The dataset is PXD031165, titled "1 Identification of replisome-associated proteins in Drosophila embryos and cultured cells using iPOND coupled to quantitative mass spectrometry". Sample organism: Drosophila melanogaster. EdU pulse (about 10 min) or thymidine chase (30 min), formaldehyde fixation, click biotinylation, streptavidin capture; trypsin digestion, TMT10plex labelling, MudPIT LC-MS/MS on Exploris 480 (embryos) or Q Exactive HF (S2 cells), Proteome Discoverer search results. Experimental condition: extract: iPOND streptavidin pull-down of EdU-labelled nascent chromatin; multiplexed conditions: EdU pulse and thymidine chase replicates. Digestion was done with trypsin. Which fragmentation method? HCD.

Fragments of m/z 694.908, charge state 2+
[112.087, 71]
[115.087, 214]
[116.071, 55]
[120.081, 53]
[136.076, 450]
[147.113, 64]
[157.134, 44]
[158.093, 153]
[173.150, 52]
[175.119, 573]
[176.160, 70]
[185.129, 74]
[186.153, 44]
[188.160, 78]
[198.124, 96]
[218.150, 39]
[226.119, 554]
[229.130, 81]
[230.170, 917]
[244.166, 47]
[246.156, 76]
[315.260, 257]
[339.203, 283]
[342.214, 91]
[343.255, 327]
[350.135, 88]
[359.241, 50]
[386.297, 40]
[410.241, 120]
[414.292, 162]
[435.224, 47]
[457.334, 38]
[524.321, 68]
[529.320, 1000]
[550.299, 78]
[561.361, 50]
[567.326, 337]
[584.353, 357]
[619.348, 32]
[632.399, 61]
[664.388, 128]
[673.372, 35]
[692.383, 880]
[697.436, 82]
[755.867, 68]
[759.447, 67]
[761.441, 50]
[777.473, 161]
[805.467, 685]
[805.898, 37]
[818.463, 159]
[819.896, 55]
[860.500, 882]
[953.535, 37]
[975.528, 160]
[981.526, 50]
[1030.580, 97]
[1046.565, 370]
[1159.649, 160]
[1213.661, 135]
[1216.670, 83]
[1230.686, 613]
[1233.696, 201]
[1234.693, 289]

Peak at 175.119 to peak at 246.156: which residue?
The spacing of 71.037 matches alanine (A), whose residue mass is 71.037.

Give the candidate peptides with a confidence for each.
(+229.16)-LADYIPQLAR (prob. 99%)

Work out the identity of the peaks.
b(3)	529.320
intact tag	230.170
y(7)	860.500
b(4)	692.383
b(5)	805.467
y(1)	175.119
internal PQ	226.119
imm. Y	136.076
y(9)	1046.565
y(5)	584.353
y(5)-NH3	567.326
b(1)	343.255
internal IPQ	339.203
a(1)	315.260
b(2)	414.292
a(5)	777.473
y(8)	975.528
y(1)-NH3	158.093
a(4)	664.388
internal PQLA	410.241
b(7)	1030.580
internal PQ-CO	198.124
y(3)-NH3	342.214
internal ADY	350.135
y(6)	697.436
y(2)-NH3	229.130
y(2)	246.156
internal LA	185.129
imm. R-NH3	112.087
y(3)	359.241
internal LA-CO	157.134
a(2)	386.297